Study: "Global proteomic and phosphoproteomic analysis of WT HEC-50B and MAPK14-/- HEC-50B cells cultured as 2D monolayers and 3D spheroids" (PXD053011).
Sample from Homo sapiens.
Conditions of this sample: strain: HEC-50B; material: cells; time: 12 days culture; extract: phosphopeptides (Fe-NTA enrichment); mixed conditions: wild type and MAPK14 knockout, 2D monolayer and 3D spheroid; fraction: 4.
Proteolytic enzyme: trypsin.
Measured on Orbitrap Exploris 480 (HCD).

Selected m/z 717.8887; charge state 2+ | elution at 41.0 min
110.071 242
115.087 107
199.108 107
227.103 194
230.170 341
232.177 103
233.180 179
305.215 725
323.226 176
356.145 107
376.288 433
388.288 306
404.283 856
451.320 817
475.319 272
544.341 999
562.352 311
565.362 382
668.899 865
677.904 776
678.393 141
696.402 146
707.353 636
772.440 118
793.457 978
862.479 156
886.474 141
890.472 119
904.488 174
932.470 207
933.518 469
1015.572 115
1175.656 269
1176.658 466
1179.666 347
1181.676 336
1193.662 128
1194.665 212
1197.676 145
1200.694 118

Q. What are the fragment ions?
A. 305.22: intact tag, 376.29: a(1), 404.28: b(1), 451.32: y(1), 475.32: b(2), 544.34: b(3)-H3PO4, 565.36: y(2), 668.90: p-H3PO4^2+, 678.39: y(3)-H2O, 696.40: y(3), 772.44: b(5)-H3PO4, 793.46: y(4), 862.48: y(5)-H3PO4, 886.47: b(6)-H3PO4, 933.52: y(6)-H3PO4

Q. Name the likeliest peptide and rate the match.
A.
1. (tmtpro)-VAS(ph)PMNK(tmtpro) (prob. 99%)

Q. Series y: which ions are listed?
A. y1, y2, y3 and y4.

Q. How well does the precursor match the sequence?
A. Calculated m/z 717.8872 implies an error of +2.1 ppm.

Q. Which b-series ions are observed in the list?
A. b1 and b2.